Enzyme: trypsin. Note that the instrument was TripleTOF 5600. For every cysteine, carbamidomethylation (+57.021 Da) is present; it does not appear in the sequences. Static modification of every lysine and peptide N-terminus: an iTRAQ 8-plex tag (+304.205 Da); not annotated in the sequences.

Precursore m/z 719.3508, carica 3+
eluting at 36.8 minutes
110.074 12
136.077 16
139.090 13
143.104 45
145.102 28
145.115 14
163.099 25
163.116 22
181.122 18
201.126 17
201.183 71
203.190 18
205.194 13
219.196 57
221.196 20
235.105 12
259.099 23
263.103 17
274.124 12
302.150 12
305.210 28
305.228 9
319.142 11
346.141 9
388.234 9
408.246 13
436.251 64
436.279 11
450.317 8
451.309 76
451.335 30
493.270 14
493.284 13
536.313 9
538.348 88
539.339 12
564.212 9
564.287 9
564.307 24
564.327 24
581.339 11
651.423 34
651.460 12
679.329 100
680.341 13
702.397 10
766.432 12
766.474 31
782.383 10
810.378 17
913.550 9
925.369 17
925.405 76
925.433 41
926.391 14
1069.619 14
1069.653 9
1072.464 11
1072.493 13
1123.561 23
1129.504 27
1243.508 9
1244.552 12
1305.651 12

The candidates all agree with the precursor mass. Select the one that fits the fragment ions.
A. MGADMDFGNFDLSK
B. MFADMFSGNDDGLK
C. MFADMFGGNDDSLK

Pick A, MGADMDFGNFDLSK.

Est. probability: 0.99
Labelled peaks: 305.210 intact tag, 436.251 b1, 493.270 b2, 536.313 a3, 538.348 y2, 564.307 b3, 651.423 y3, 679.329 b4, 766.474 y4, 782.383 a5, 810.378 b5, 925.405 b6, 1072.464 b7, 1129.504 b8